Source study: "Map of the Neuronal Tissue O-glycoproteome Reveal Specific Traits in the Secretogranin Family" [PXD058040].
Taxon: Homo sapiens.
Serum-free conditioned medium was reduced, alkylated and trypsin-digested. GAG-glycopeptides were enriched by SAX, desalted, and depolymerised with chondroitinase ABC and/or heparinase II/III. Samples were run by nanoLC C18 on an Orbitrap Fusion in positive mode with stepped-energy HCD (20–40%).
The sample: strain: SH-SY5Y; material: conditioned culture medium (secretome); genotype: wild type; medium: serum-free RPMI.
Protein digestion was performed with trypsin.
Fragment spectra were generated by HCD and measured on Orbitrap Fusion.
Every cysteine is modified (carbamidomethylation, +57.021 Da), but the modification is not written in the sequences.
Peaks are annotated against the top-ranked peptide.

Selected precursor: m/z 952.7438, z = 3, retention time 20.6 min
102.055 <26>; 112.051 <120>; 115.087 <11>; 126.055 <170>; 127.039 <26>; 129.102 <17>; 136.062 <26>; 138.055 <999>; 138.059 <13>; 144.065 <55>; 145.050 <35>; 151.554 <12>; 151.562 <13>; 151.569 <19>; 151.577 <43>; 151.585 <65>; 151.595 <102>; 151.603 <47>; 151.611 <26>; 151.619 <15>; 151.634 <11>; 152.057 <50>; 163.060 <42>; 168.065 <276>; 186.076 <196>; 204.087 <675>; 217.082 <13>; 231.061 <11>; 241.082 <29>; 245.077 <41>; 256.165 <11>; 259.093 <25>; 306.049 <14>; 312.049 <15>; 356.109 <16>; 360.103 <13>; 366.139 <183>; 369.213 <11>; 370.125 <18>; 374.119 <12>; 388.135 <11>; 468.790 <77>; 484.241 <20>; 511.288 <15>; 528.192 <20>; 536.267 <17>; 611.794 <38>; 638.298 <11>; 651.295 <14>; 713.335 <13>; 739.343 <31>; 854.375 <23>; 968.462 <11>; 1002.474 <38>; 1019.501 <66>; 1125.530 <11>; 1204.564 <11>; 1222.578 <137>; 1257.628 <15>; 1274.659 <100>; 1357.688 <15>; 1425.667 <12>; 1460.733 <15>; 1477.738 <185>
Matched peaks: 536.27 y5 | 651.30 y6 +D | 1019.50 y10 | 256.17 b3 +AAI | 511.29 b6 +PSA | 129.10 y1-18 | 1002.47 y10-17 | 115.09 a2 | 138.06 HexNAc fragment oxonium | 144.07 HexNAc fragment oxonium | 168.07 HexNAc-2H2O oxonium | 186.08 HexNAc-H2O oxonium | 204.09 HexNAc oxonium | 366.14 HexHexNAc oxonium | 528.19 Hex2HexNAc oxonium | 1274.66 Y0 | 1477.74 Y1 | 217.08 int(DT) | 369.21 int(AIPS) | 484.24 int(PSALD)
Peptide: AAIPSALDTN[Glycan:HexNAc3Hex6]SSK
Confidence in the match: 0.90
Formula: C113H190N18O66 | Error: +1.1 ppm | Explained intensity: 66% | Bonds covered: 4 of 12 | Protein match: Galectin-3-binding protein (LGALS3BP, Q08380) | Taxon: Homo sapiens